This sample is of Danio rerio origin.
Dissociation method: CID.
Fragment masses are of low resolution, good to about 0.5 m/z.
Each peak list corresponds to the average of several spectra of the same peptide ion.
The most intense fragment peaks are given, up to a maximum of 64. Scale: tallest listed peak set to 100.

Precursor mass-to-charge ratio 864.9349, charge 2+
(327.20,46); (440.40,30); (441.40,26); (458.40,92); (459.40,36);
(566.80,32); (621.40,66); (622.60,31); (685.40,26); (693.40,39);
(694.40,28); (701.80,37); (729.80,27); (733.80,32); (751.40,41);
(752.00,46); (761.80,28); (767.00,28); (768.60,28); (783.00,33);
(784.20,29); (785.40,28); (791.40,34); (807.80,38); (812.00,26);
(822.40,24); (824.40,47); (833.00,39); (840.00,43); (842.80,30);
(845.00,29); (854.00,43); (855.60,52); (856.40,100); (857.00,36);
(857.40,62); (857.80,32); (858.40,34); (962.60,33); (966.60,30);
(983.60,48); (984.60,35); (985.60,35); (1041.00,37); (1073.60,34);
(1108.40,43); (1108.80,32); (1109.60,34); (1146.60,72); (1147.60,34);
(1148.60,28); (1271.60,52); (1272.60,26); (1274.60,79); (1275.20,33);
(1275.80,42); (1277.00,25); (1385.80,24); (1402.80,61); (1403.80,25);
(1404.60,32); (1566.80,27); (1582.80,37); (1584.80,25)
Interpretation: NLVQQYQSM[+15.9949]YPTLK
Posterior probability: 0.99
Modified residues: oxidation on M9
Chemical formula: C77H121N19O24S
Bond coverage: 9 of 13
Protein match: Adenylosuccinate synthetase isozyme 1 (adss1, Q6NSN5)
Position in protein: 197-210
Residues whose order the peaks leave open: N1-V3, P11-L13
Fragment assignments: 458.40 is y(4); 1274.60 is y(10); 1146.60 is y(9); 621.40 is y(5); 1402.80 is y(11); 1271.60 is b(10); 855.60 is y(7); 983.60 is y(8); 327.20 is b(3); 1108.40 is b(9); 751.40 is y(12)²⁺ or y(6)-NH3; 701.80 is y(11)²⁺; 1582.80 is b(13); 459.40 is y(4)+i; 984.60 is y(8)+i; 1147.60 is y(9)+i; 622.60 is y(5)+i; 440.40 is y(4)-H2O; 768.60 is y(6); 1272.60 is b(10)+i; 1403.80 is y(11)+i